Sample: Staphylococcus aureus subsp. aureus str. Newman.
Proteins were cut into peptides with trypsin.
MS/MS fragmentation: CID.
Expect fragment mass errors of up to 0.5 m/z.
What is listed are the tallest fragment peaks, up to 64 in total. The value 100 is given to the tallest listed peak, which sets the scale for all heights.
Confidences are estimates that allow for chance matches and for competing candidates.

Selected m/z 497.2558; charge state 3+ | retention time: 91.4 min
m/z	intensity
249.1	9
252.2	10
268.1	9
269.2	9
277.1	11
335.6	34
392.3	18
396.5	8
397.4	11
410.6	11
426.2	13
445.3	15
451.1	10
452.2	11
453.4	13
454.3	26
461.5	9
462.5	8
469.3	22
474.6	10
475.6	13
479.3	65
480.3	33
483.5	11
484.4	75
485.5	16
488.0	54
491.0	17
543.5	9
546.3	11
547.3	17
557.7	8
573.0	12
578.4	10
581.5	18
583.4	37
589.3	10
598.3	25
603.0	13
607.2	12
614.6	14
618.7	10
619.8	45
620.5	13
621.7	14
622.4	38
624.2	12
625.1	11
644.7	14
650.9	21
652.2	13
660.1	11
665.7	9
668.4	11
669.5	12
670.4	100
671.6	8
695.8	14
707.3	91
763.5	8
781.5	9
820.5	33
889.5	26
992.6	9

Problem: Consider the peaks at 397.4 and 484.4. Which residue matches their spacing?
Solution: A residue mass of 87.0, that of serine (S), matches the observed gap of 87.0.

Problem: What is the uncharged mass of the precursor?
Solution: 1488.746 Da, i.e. (m/z − 1.00728) × 3.

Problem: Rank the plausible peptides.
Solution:
- YLGDEEISVSELK(+8), probability 0.99

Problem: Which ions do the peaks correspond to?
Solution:
268.1,y_2
397.4,y_3
484.4,y_4
583.4,y_5
670.4,y_6
335.6,y_6^2
392.3,y_7^2
578.4,b_5
707.3,b_6
820.5,b_7
454.3,b_8^2
547.3,b_10^2
668.4,b_12^2
485.5,y_4 isotope

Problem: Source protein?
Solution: Elongation factor G (fusA, A6QEJ9), residues 229 to 241.

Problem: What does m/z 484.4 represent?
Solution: That's y_4 at m/z 484.4, in other words the last 4 residues (SELK), charge 1+.

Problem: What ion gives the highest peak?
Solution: It is y_6 at m/z 670.4: the last 6 residues (SVSELK), charge 1+.

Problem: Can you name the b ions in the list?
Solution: b5, b6, b7, b8, b10 and b12.